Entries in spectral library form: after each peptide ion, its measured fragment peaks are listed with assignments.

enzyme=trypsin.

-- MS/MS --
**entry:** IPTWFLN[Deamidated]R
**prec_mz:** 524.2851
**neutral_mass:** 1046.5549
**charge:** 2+
| m/z | norm. int. | label |
| :--- | :--- | :--- |
| 110.071 | 0.102 |  |
| 120.080 | 0.489 | imm. F |
| 129.097 | 0.196 |  |
| 136.075 | 0.188 |  |
| 159.090 | 0.177 | imm. W |
| 171.117 | 0.270 |  |
| 175.119 | 0.327 | y1 |
| 183.142 | 0.143 |  |
| 187.113 | 0.264 |  |
| 199.124 | 0.265 |  |
| 207.113 | 0.070 |  |
| 211.144 | 0.069 | b2 |
| 221.128 | 0.097 |  |
| 288.141 | 0.087 |  |
| 293.207 | 0.070 |  |
| 312.176 | 0.070 |  |
| 383.211 | 0.128 |  |
| 403.231 | 0.114 | y3 |
| 411.220 | 0.079 |  |
| 455.759 | 0.074 |  |
| 461.228 | 0.065 |  |
| 479.245 | 0.112 |  |
| 496.288 | 0.136 |  |
| 507.239 | 0.072 |  |
| 550.299 | 0.363 | y4 |
| 585.270 | 0.068 |  |
| 587.353 | 0.142 |  |
| 698.354 | 0.080 |  |
| 700.442 | 0.110 |  |
| 736.378 | 0.806 | y5 |
| 801.483 | 0.276 |  |
| 811.444 | 0.114 |  |
| 837.425 | 0.926 | y6 |
| 847.412 | 0.130 |  |
| 865.477 | 0.080 |  |
| 892.497 | 0.070 |  |
| 915.578 | 0.106 |  |
| 919.498 | 0.088 |  |
| 934.478 | 1.000 | y7 |
| 1047.563 | 0.085 | prec |
Match probability: 0.98

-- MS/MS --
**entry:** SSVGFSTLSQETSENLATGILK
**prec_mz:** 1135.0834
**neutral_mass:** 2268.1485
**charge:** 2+
| m/z | norm. int. | label |
| :--- | :--- | :--- |
| 120.081 | 0.156 | imm. F |
| 129.099 | 0.218 |  |
| 147.108 | 0.126 |  |
| 174.156 | 0.118 |  |
| 256.134 | 0.121 | b3-H2O |
| 260.197 | 0.178 | y2 |
| 331.159 | 0.188 | b4 |
| 430.299 | 0.220 | y4 |
| 460.219 | 0.131 | b5-H2O |
| 478.226 | 0.106 | b5 |
| 531.350 | 0.332 | y5 |
| 602.388 | 0.313 | y6 |
| 630.287 | 0.113 |  |
| 635.268 | 0.123 |  |
| 715.474 | 0.113 | y7 |
| 743.372 | 0.139 |  |
| 761.382 | 0.119 | b8-H2O |
| 829.519 | 0.220 | y8 |
| 889.396 | 0.107 |  |
| 936.411 | 0.185 |  |
| 954.406 | 0.158 |  |
| 958.568 | 0.145 | y9 |
| 964.409 | 0.160 |  |
| 982.418 | 0.361 |  |
| 1000.428 | 0.105 |  |
| 1010.411 | 0.239 |  |
| 1028.414 | 0.115 |  |
| 1045.595 | 0.317 | y10 |
| 1146.637 | 0.578 | y11 |
| 1264.617 | 0.111 |  |
| 1275.678 | 0.509 | y12 |
| 1386.714 | 0.168 | y13-NH3 |
| 1403.736 | 0.327 | y13 |
| 1472.760 | 0.145 | y14-H2O |
| 1490.770 | 1.000 | y14 |
| 1603.855 | 0.274 | y15 |
| 1704.914 | 0.156 | y16 |
| 1743.952 | 0.172 |  |
| 1791.930 | 0.172 | y17 |
| 2361.321 | 0.233 |  |
Match probability: 0.99

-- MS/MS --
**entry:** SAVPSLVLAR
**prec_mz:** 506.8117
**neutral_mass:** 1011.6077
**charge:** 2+
| m/z | norm. int. | label |
| :--- | :--- | :--- |
| 110.071 | 0.187 |  |
| 120.081 | 0.186 |  |
| 129.102 | 0.784 |  |
| 131.080 | 0.070 | a2 |
| 136.076 | 0.090 |  |
| 141.102 | 0.046 |  |
| 143.112 | 0.102 |  |
| 147.112 | 0.152 |  |
| 159.078 | 0.188 | b2 |
| 169.117 | 0.178 |  |
| 171.101 | 0.056 |  |
| 175.114 | 0.074 |  |
| 183.105 | 0.053 |  |
| 186.122 | 0.164 |  |
| 197.129 | 0.068 |  |
| 199.181 | 0.115 |  |
| 201.118 | 0.112 |  |
| 201.135 | 0.042 |  |
| 213.135 | 0.076 |  |
| 248.160 | 0.099 |  |
| 253.096 | 0.050 |  |
| 258.145 | 0.048 | b3 |
| 280.158 | 0.054 |  |
| 298.178 | 0.061 | internal PSL |
| 458.310 | 0.061 | y4 |
| 501.311 | 0.044 |  |
| 571.396 | 0.100 | y5 |
| 630.358 | 0.140 |  |
| 634.310 | 0.047 |  |
| 658.427 | 0.247 | y6 |
| 755.479 | 1.000 | y7 |
| 802.395 | 0.104 |  |
| 810.418 | 0.055 |  |
| 839.420 | 0.044 |  |
| 892.493 | 0.069 |  |
| 920.482 | 0.045 |  |
| 923.506 | 0.072 |  |
| 941.531 | 0.056 |  |
| 1012.501 | 0.256 |  |
| 1054.488 | 0.050 |  |
Match probability: 0.99